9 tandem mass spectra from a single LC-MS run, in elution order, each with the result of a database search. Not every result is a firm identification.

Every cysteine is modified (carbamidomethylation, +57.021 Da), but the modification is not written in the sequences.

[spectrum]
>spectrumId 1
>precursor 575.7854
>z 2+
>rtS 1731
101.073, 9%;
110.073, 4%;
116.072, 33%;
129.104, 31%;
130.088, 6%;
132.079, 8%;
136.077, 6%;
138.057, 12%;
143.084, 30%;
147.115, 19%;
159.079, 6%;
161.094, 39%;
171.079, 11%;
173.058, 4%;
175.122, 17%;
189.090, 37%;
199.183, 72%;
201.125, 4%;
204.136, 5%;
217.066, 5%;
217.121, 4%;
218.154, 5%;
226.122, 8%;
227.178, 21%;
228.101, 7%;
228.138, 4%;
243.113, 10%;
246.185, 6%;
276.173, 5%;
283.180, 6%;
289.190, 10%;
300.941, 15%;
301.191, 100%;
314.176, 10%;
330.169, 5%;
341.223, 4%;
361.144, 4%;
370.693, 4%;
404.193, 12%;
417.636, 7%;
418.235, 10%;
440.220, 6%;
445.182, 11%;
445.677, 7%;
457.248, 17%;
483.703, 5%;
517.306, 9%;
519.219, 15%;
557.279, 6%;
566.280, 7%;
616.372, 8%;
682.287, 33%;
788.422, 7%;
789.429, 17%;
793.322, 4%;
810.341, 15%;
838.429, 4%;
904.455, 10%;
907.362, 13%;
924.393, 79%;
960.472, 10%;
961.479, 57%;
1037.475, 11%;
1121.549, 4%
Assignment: IINQYDNDR, probability 99%
Calculated mass: 1149.5415 Da | Matched intensity: 32% | Protein match: ABC transporter substrate-binding protein (RAK27_07270, A0AAW9K511) | Measured neutral mass: 1149.556 Da
Ion assignments:
imm. Q 101.073
imm. Y 136.077
y1 175.122
a2 199.183
b2 227.178
b3 341.223
y3 404.193
y4 519.219
y5 682.287
y6-NH3 793.322
y6 810.341
y7-NH3 907.362
y7 924.393
y8 1037.475
Probably mixed in: STGDGDVVEAAK [z=2] - y1 147.115, b2 189.090, y2 218.154, y3 289.190, y4 418.235, y5 517.306, y6 616.372, y8 788.422, y10 960.472

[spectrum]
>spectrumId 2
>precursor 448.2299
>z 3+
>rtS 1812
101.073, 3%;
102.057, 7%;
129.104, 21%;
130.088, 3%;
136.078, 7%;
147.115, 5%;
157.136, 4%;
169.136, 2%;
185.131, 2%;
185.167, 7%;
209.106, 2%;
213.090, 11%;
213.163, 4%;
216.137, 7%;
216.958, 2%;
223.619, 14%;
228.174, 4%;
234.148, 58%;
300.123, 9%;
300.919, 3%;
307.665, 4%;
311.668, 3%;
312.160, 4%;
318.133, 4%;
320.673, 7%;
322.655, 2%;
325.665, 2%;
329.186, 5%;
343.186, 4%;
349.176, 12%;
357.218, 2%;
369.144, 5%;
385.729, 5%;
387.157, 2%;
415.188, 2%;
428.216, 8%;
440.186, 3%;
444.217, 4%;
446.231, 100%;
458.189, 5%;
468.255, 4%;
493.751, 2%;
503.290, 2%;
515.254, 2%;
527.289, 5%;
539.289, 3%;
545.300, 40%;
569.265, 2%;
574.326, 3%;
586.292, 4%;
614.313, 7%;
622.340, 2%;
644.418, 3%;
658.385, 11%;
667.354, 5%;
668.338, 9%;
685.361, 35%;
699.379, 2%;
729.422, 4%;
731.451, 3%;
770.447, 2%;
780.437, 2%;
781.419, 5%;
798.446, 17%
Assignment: ENIVAATHCATR, probability 55%
Measured neutral mass: 1341.668 Da
Ion assignments:
a1 102.057
y5++ 322.655
a3 329.186
y8++ 444.217
y9++ 493.751
b5 527.289
b7 699.379
Probably mixed in: VKEEQAIVPDSK [z=3] - y1 147.115, b2 228.174, y2 234.148, y3 349.176, b3 357.218, y4 446.231, y5 545.300, y6 658.385, b6 685.361, y7 729.422, b7 798.446

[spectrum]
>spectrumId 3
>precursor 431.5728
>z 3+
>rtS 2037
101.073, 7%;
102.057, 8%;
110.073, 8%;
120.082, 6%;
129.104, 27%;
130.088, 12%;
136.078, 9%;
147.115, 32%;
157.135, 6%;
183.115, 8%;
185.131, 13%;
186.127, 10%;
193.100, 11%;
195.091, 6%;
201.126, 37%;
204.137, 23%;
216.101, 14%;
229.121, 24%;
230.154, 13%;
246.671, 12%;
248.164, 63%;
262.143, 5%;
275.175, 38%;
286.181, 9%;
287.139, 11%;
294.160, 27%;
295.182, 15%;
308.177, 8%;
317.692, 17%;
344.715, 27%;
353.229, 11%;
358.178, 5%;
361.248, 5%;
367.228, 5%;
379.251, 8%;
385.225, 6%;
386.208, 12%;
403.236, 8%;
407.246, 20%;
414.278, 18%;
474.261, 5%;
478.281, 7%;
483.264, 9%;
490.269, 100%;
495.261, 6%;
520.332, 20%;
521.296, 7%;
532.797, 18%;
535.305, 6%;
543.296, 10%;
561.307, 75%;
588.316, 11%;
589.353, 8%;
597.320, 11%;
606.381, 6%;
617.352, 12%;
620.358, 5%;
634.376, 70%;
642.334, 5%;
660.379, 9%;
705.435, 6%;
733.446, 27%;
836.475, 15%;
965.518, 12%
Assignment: VEVETTRPFSK, probability 98%
Calculated mass: 1291.6772 Da | Matched intensity: 31% | Protein match: Peptidoglycan hydrolase (RAK27_04775, A0AAW9K3L9) | Measured neutral mass: 1291.697 Da
Ion assignments:
imm. E 102.057
imm. F 120.082
y1-H2O 129.104
y1-NH3 130.088
y1 147.115
a2 201.126
b2 229.121
y5++ 317.692
y8-H2O++ 474.261
y8++ 483.264
y9++ 532.797
y10-H2O++ 588.316
y10++ 597.320
y5-NH3 617.352
y5 634.376
y7 836.475
y8 965.518

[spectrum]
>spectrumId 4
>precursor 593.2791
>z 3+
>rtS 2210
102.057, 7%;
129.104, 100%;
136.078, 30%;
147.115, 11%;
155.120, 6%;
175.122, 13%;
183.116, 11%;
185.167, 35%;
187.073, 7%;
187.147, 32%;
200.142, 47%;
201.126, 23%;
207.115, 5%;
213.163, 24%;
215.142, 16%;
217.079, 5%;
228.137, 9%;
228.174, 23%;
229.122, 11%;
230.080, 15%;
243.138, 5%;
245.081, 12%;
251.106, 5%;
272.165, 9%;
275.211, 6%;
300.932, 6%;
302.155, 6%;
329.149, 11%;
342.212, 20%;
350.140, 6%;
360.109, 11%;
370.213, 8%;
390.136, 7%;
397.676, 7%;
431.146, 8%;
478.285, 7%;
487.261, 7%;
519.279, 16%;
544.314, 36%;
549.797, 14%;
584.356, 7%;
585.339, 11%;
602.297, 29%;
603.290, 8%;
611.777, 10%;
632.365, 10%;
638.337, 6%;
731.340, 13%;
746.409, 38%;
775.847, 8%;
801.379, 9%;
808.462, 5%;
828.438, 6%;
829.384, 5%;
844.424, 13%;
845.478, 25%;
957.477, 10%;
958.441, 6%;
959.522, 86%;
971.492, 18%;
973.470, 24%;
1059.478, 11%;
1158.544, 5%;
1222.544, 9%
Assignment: NLNDVYTEM[+15.9949]YDEKK, probability 99%
Calculated mass: 1776.7876 Da | Matched intensity: 27% | Protein match: YlaN family protein (RAK27_16795, A0AAW9JXJ4) | Measured neutral mass: 1776.815 Da
Ion assignments:
imm. E 102.057
y1-H2O 129.104
imm. Y 136.078
y1 147.115
a2 200.142
b2 228.137
y2 275.211
y4 519.279
y9++ 611.777
y12++ 775.847
y6 829.384
y8 1059.478
y9-CH4SO 1158.544
y9 1222.544
Probably mixed in: IVEIEPSENR [z=2] - y1 175.122, b2 213.163, y5 602.297, y6 731.340, y7 844.424, y8 973.470

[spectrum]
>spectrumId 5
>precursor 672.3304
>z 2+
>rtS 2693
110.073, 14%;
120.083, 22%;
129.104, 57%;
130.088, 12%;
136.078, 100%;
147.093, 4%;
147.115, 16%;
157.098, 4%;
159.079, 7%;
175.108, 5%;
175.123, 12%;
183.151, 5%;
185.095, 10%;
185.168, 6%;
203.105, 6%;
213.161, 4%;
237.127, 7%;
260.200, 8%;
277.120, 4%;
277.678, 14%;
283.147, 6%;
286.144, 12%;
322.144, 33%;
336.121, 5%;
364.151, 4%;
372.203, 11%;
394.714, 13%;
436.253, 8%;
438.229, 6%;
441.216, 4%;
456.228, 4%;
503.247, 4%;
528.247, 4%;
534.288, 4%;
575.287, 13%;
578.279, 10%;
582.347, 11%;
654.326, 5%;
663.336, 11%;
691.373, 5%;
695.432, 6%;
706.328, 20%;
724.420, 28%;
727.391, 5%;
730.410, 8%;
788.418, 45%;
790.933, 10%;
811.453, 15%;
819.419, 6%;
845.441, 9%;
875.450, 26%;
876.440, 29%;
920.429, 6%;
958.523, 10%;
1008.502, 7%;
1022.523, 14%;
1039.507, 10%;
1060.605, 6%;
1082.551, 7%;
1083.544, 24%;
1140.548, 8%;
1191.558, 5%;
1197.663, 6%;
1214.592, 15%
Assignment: TGYFSPLGQM[+15.9949]AR, probability 80%
Measured neutral mass: 1342.646 Da
Ion assignments:
imm. F 120.083
imm. Y 136.078
b2 159.079
y1 175.123
b3 322.144
y7++ 394.714
y8++ 438.229
y9-NH3++ 503.247
y5 578.279
y7-CH4SO 724.420
y7 788.418
y8-CH4SO 811.453
y8 875.450
y9-CH4SO 958.523
y9 1022.523
Probably mixed in: TTTYGIMGVEDR [z=2] - b2 203.105, y5 575.287, y6 706.328, y7 819.419, y8 876.440, y9 1039.507, y10 1140.548

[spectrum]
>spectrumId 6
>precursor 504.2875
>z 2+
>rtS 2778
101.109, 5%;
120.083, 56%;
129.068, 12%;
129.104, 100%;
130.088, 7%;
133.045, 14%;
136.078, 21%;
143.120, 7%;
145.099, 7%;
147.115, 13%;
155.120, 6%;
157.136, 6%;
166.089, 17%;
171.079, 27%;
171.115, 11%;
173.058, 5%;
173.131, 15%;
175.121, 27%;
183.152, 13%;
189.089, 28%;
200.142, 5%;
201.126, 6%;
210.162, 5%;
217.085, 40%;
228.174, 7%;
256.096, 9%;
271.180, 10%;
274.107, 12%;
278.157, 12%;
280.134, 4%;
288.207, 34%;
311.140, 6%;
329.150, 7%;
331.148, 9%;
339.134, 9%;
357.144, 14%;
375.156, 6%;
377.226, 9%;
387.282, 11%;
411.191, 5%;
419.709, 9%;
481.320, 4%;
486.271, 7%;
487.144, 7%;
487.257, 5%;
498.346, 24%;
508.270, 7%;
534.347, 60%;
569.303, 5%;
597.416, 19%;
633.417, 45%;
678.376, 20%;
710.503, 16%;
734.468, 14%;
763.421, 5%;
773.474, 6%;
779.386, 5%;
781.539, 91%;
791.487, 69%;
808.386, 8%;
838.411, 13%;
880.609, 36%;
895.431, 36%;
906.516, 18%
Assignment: TDGTVFVIR, probability 99%
Calculated mass: 1006.5447 Da | Matched intensity: 39% | Protein match: Tyrosine-protein kinase CpsD (RAK27_08225, A0AAW9K4L9) | Measured neutral mass: 1006.560 Da
Ion assignments:
imm. F 120.083
y1 175.121
a2 189.089
b2 217.085
b3-H2O 256.096
y2-NH3 271.180
b3 274.107
y2 288.207
b4-H2O 357.144
b4 375.156
y4 534.347
y5 633.417
y6 734.468
y7-H2O 773.474
y7 791.487
y8 906.516
Probably mixed in: LGCGLMVMK [z=2] - y1 147.115, b2 171.115, y2 278.157, b3 331.148, y3 377.226, y4 508.270, y6 678.376, y7 838.411, y8 895.431

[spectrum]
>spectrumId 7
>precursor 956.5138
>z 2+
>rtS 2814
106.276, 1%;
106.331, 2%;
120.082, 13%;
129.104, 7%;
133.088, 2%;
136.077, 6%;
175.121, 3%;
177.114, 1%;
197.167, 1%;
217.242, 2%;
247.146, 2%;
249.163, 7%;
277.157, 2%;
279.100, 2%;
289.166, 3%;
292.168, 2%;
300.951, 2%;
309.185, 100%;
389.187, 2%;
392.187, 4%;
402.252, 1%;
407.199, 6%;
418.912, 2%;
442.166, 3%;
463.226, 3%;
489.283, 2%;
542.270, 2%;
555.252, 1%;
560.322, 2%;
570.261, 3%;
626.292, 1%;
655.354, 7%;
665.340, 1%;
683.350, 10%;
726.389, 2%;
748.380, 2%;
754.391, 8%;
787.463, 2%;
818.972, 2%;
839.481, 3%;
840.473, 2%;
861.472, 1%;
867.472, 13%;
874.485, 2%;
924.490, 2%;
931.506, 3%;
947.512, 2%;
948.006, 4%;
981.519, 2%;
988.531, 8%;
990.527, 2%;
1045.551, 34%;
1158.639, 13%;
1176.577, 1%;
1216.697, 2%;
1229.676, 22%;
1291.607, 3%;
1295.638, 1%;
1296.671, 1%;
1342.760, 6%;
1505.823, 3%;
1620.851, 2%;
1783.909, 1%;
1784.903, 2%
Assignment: KYDYIAIGGGSGGIASINR, probability 99%
Calculated mass: 1910.9850 Da | Matched intensity: 57% | Measured neutral mass: 1911.013 Da
Ion assignments:
imm. Y 136.077
y1 175.121
YI-CO internal 249.163
YI internal 277.157
YD internal 279.100
y2 289.166
b2 292.168
b3-H2O 389.187
DYI internal 392.187
y3 402.252
b3 407.199
YDY internal 442.166
DYIA internal 463.226
y4 489.283
a4 542.270
YDYI internal 555.252
y5 560.322
b4 570.261
a5 655.354
b5-H2O 665.340
b5 683.350
a6 726.389
b6 754.391
a7 839.481
b7 867.472
y9 874.485
b8 924.490
y10 931.506
precursor-H2O++ 947.512
precursor-NH3++ 948.006
b9 981.519
y11 988.531
y12 1045.551
y13 1158.639
y14 1229.676
y15 1342.760
y16 1505.823
y17 1620.851
y18 1783.909
y18 13C 1784.903

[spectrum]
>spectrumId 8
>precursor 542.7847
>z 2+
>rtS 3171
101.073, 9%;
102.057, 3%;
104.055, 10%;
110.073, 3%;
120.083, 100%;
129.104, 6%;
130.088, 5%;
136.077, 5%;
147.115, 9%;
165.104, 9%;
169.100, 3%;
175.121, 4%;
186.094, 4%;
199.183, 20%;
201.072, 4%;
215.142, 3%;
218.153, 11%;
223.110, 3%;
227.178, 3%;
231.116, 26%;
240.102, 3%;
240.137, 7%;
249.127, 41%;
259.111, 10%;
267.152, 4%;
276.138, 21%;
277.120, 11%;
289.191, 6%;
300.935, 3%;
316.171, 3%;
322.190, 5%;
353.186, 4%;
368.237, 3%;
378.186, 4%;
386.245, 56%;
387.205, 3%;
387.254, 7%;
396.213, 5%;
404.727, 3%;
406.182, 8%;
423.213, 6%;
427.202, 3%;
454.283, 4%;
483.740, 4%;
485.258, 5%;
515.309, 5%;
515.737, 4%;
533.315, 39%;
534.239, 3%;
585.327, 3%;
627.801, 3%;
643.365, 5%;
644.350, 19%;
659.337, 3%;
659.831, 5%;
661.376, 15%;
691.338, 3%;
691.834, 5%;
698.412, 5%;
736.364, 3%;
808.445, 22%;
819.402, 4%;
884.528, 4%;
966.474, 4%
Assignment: EFFQFPAAK, probability 99%
Calculated mass: 1083.5389 Da | Matched intensity: 68% | Measured neutral mass: 1083.555 Da
Ion assignments:
imm. Q 101.073
a1 102.057
imm. F 120.083
y1-H2O 129.104
y1-NH3 130.088
y1 147.115
PA internal 169.100
y2 218.153
PAA internal 240.137
a2 249.127
b2-H2O 259.111
FQ internal 276.138
b2 277.120
y3 289.191
FPA internal 316.171
y4-H2O 368.237
y4 386.245
FPAA internal 387.205
y7-NH3++ 396.213
y7++ 404.727
b3-H2O 406.182
y5 533.315
b4-H2O 534.239
y6-NH3 644.350
y6 661.376
y7 808.445

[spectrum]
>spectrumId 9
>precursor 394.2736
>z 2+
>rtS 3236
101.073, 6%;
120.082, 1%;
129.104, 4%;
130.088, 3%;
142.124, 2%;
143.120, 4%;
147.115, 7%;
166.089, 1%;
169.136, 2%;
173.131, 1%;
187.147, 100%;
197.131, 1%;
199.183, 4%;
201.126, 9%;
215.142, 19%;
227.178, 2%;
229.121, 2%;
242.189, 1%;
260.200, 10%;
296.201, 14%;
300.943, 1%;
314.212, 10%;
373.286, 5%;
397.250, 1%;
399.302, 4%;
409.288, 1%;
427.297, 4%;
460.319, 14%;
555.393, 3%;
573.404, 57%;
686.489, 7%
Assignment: TLLSLIK, probability 99%
Calculated mass: 786.5215 Da | Matched intensity: 92% | Measured neutral mass: 786.533 Da
Ion assignments:
y1-H2O 129.104
y1-NH3 130.088
y1 147.115
LS-CO internal 173.131
a2 187.147
b2-H2O 197.131
LL-CO internal 199.183
LS internal 201.126
b2 215.142
LL internal 227.178
y2-H2O 242.189
y2 260.200
LLS-H2O internal 296.201
LLS internal 314.212
y3 373.286
b4-H2O 397.250
LLSL internal 427.297
y4 460.319
y5-H2O 555.393
y5 573.404
y6 686.489

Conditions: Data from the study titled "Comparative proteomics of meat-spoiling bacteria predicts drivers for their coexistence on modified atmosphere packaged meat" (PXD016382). Sample details: material: bacterial cells; medium: meat simulation medium; time: exponential growth phase. Digested with trypsin. Spectra were acquired by HCD fragmentation; the instrument was Q Exactive HF-X.